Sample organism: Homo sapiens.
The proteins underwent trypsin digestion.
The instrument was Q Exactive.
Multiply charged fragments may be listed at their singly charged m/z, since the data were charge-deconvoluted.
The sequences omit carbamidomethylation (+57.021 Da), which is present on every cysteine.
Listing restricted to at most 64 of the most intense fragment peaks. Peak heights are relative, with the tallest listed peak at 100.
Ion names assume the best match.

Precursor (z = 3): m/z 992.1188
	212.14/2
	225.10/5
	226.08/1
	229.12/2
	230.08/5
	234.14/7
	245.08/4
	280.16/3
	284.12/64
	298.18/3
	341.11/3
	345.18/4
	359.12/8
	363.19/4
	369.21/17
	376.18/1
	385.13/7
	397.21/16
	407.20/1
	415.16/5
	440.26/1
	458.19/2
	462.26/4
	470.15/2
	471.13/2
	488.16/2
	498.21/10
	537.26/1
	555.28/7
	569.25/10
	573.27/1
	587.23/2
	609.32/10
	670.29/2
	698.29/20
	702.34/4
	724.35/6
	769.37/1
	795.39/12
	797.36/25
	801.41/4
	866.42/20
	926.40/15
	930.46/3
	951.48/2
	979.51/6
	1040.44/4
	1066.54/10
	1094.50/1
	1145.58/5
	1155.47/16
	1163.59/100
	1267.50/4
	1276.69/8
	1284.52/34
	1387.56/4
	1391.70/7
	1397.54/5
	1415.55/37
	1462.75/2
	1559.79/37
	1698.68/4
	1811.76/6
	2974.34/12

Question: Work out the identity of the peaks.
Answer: [(234.14, "y(2)+ +SK"), (363.19, "y(3)+ +E"), (462.26, "y(4)+ +V"), (609.32, "y(5)+ +F"), (724.35, "y(6)+ +D"), (795.39, "y(7)+ +A"), (866.42, "y(8)+ +A"), (979.51, "y(9)+ +L"), (1066.54, "y(10)+ +S"), (1163.59, "y(11)+ +P"), (1276.69, "y(12)+ +L"), (1391.70, "y(13)+ +D"), (1559.79, "y(15)+ +PA"), (225.10, "b(2)+ +SH"), (385.13, "b(3)+ +C"), (498.21, "b(4)+ +I"), (569.25, "b(5)+ +A"), (698.29, "b(6)+ +E"), (797.36, "b(7)+ +V"), (926.40, "b(8)+ +E"), (1040.44, "b(9)+ +N"), (1155.47, "b(10)+ +D"), (1284.52, "b(11)+ +E"), (1415.55, "b(12)+ +M"), (1698.68, "b(15)+ +PAD"), (1811.76, "b(16)+ +L"), (345.18, "y(3)-H2O+"), (1145.58, "y(11)-H2O+"), (1397.54, "b(12)-H2O+"), (670.29, "a(6)+"), (769.37, "a(7)+"), (1387.56, "a(12)+"), (2974.34, "parent+"), (229.12, "internal EV"), (230.08, "internal ND"), (245.08, "internal DE"), (280.16, "internal LPS-H2O"), (284.12, "internal PAD"), (298.18, "internal LPS"), (341.11, "internal END-H2O"), (359.12, "internal END"), (369.21, "internal PSLA"), (397.21, "internal PADL"), (415.16, "internal MPAD"), (458.19, "internal VEND"), (488.16, "internal ENDE"), (555.28, "internal PSLAAD")]

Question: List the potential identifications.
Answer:
  SHCIAEVENDEMPADLPSLAADFVESK | 99%

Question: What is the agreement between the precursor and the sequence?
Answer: Using the theoretical m/z of 992.1197, one obtains an error of -0.9 ppm.

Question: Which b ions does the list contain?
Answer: b2, b3, b4, b5, b6, b7, b8, b9, b10, b11, b12, b15 and b16.

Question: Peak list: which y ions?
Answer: y2, y3, y4, y5, y6, y7, y8, y9, y10, y11, y12, y13 and y15.